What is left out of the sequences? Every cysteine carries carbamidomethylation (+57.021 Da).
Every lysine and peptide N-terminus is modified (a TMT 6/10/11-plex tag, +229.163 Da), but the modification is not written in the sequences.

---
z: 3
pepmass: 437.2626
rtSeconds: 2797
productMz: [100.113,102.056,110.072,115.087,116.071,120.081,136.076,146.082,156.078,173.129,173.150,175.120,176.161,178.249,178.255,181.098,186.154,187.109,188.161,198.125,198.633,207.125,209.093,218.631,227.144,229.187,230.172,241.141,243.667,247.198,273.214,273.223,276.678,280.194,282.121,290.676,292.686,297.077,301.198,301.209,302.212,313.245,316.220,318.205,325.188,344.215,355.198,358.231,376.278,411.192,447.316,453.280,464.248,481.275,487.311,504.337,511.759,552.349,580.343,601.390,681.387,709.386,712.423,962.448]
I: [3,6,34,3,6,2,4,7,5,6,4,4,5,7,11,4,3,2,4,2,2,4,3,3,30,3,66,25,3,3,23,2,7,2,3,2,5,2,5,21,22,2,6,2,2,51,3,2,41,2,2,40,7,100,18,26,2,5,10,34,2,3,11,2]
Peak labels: y1+ +K 376.278, y2+ +Q 504.337, y3+ +P 601.390, y3++ 301.198, b1+ +N 344.215, b2+ +H 481.275, b2++ 241.141, b3+ +V 580.343, b3++ 290.676, b4+ +E 709.386, b4++ 355.198, y2-NH3+ 487.311, y3-NH3++ 292.686, y4-H2O+ 712.423, b2-NH3+ 464.248, a1+ 316.220, a2+ 453.280, a3+ 552.349, a4+ 681.387, Imm-E 102.056, Imm-H 110.072, whole tag 230.172
Best candidate: NHVEPQK
Confidence: 99%
Modifications: only the fixed ones | Intensity explained: 68% | Cleavages seen: 6 of 6 | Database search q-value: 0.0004 | Precursor neutral mass: 1308.766 Da | Stretches of unproven order: none

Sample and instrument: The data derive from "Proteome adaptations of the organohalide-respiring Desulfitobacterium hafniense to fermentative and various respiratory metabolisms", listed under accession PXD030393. This sample is of Desulfitobacterium hafniense DCB-2 origin. Sample details: strain: DCB-2; material: cells; extract: OFF-Gel peptide fraction; fraction: 09. Proteins were subjected to digestion with trypsin. Instrument used: Orbitrap Fusion Lumos. Fragmentation used: HCD.